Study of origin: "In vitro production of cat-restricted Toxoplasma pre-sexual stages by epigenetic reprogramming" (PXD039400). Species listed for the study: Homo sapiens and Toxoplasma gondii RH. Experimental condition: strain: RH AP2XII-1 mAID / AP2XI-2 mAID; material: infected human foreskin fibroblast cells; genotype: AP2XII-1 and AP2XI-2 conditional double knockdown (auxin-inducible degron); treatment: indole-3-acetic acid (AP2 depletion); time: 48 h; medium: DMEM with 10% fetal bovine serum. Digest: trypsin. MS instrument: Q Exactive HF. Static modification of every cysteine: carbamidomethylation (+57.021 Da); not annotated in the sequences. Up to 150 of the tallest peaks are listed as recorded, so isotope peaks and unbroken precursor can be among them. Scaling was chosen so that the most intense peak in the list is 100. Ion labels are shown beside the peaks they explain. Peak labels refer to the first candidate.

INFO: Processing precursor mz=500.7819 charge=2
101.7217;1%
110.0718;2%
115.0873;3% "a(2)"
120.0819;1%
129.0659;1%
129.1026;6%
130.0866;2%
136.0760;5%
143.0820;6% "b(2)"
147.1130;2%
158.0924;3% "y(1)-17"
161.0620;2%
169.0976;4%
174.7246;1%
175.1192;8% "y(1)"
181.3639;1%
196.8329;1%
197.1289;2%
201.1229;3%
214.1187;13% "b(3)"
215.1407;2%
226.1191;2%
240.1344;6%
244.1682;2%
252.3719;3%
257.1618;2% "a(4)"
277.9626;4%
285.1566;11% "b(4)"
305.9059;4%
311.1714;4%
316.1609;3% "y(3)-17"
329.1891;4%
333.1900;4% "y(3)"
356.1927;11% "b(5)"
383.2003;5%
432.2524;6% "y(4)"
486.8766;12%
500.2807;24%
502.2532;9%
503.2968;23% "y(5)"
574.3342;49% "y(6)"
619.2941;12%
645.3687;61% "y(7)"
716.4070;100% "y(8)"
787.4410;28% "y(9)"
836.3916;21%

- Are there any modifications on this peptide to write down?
  No modifications to list.

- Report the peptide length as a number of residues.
  Its length is 12 residues.

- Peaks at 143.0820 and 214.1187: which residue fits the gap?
  For a gap of 71.0367, the match is alanine (A), with residue mass 71.0371.

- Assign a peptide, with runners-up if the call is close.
  * AAAAAAAAVSAR (confidence 0.99)

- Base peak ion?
  The peak at m/z 716.4070 is y(8): the last 8 residues (AAAAVSAR), charge 1+.

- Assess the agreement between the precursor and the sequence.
  The m/z calculates to 500.7803, so the error is +3.1 ppm.

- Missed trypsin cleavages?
  Zero missed sites.